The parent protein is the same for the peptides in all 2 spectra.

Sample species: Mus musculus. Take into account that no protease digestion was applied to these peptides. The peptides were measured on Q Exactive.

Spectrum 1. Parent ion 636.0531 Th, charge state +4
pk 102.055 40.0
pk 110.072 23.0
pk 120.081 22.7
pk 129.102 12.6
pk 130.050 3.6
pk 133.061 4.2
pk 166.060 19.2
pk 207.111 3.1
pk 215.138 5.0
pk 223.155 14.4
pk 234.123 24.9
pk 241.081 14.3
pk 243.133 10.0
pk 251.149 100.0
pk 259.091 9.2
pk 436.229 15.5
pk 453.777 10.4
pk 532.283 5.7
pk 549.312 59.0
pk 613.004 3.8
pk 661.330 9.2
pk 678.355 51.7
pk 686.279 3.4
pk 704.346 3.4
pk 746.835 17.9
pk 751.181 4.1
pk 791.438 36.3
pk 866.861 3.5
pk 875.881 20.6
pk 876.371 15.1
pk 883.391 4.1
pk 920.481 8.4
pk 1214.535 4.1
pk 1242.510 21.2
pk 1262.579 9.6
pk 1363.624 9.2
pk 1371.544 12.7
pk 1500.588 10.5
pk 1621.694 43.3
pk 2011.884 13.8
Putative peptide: LHPEDRGQAEETEEELEIRFN, 99%
Assigned peaks:
- y1 +N, 133.061
- y3 +RF, 436.229
- y4 +I, 549.312
- y5 +E, 678.355
- y6 +L, 791.438
- y7 +E, 920.481
- b2 +LH, 251.149
- b11, 1262.579
- b12 +T, 1363.624
- b13^2 +E, 746.835
- b14 +E, 1621.694
- b15^2 +E, 875.881
- y4-NH3, 532.283
- y5-NH3, 661.330
- a2, 223.155
- internal EL-CO, 215.138
- internal EE-H2O, 241.081
- internal EL, 243.133
- internal EE, 259.091
- imm(E), 102.055
- imm(H), 110.072
- imm(F), 120.081

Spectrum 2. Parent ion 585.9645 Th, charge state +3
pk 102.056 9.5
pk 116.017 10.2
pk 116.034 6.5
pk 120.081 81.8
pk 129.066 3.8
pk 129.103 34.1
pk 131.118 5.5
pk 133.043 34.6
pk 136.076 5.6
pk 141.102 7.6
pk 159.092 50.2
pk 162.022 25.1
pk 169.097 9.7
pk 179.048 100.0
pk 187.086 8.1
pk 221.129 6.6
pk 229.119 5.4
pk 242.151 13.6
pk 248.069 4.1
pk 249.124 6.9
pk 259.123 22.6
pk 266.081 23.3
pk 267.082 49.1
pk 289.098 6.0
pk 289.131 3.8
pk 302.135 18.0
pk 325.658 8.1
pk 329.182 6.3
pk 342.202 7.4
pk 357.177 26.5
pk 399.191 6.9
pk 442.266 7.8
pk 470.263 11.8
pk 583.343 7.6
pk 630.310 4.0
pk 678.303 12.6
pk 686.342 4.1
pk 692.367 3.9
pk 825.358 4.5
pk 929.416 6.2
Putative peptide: LQDILWEEVKEAPAD, 99%
Assigned peaks:
- y3 +PAD, 302.135
- y6 +KEA, 630.310
- b2 +LQ, 242.151
- b3 +D, 357.177
- b4 +I, 470.263
- b5 +L, 583.343
- b11^2, 692.367
- y1-H2O, 116.034
- a3, 329.182
- a4, 442.266
- internal DIL, 342.202
- imm(E), 102.056
- imm(W), 159.092

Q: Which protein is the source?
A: Appetite-regulating hormone (Ghrl, Q9EQX0).

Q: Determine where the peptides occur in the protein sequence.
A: LHPEDRGQAEETEEELEIRFN (57-77), LQDILWEEVKEAPAD (102-116).

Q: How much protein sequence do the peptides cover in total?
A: They account for 36 of the protein's 117 residues (31%).